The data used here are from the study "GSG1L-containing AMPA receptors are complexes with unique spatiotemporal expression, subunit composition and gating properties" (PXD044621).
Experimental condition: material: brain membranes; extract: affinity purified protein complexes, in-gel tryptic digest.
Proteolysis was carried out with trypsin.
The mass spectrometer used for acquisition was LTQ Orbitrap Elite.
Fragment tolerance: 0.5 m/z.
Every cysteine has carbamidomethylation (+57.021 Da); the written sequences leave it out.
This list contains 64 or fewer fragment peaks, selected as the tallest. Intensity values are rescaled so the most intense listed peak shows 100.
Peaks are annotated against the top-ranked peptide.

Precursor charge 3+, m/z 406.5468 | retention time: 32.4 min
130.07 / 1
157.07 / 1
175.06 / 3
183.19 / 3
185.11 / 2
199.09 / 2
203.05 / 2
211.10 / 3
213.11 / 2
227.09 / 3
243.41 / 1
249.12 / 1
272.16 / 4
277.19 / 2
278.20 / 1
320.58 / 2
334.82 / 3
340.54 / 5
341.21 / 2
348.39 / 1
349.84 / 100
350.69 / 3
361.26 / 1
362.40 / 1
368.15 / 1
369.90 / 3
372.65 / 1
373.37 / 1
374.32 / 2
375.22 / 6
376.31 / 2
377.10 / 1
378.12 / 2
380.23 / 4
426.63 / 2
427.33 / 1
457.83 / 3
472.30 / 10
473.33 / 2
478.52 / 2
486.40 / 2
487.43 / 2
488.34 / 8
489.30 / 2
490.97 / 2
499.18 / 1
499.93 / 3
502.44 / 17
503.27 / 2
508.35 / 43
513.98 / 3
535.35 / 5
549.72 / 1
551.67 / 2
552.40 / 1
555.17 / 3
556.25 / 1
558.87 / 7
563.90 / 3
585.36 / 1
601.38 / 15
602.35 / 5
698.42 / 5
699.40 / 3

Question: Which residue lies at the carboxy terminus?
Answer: Arginine [R].

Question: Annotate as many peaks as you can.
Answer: y3 +AER 375.22 | y4 +L 488.34 | y5 +L 601.38 | y6²⁺ +H 369.90 | y8²⁺ +YN 508.35 | y9²⁺ +T 558.87 | b2 +TT 203.05 | b8²⁺ 457.83 | b2-H2O 185.11 | y3 iso1 376.31 | y4 iso1 489.30 | y5 iso1 602.35

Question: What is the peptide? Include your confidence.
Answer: TTYNHLLAER, 0.99

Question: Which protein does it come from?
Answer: C-type lectin domain containing 16A (Clec16a, A0A8I5ZW56), residues 531 to 540.

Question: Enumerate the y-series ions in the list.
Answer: y3, y4, y5, y6, y8 and y9.

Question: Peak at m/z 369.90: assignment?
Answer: The peak at m/z 369.90 is y6²⁺: the last 6 residues (HLLAER), charge 2+.

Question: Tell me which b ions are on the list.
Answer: b2 and b8.